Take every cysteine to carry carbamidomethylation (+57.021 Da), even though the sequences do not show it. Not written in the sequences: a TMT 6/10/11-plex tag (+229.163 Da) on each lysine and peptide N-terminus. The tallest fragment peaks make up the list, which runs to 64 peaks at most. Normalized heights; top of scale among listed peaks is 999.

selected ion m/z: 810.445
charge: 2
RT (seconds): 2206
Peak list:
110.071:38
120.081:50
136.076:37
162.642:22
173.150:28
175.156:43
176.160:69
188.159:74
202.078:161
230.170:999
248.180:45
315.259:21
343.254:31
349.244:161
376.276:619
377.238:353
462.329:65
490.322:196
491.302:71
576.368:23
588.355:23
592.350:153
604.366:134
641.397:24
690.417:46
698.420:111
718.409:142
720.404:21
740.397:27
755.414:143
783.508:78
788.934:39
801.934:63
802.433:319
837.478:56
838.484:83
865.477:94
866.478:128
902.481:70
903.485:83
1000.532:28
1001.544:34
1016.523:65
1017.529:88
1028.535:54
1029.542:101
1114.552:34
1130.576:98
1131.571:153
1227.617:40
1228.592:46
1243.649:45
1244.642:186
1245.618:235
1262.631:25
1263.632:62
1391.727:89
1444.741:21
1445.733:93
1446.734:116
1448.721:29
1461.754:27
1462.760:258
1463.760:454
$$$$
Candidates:
* FLNNFYTDK: 0.99
Mods: only the fixed ones
Molecular formula: C71[13C]8H116N14[15N]2O20
Calculated mass: 1618.8761 Da
Backbone bonds with an ion: 8 of 8
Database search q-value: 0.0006
Measured neutral mass: 1618.875 Da
Stretches of unproven order: none
Peak assignments: [(230.170, "whole tag"), (376.276, "y1"), (377.238, "b1"), (490.322, "b2"), (349.244, "a1"), (592.350, "y3"), (755.414, "y4"), (718.409, "b4"), (604.366, "b3"), (1130.576, "y7"), (865.477, "b5"), (491.302, "y2"), (902.481, "y5"), (1016.523, "y6"), (462.329, "a2"), (801.934, "precursor-NH3 2+"), (837.478, "a5"), (1028.535, "b6"), (120.081, "Imm-F"), (690.417, "a4"), (1243.649, "y8"), (136.076, "Imm-Y"), (576.368, "a3")]

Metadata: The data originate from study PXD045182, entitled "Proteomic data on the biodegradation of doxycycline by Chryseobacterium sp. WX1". The biological material was derived from Chryseobacterium sp. P567. Sample conditions: strain: WX1; material: cells; time: 24 h; medium: doxycycline degradation medium. Proteins were subjected to digestion with trypsin. Instrument: Orbitrap Exploris 480, HCD.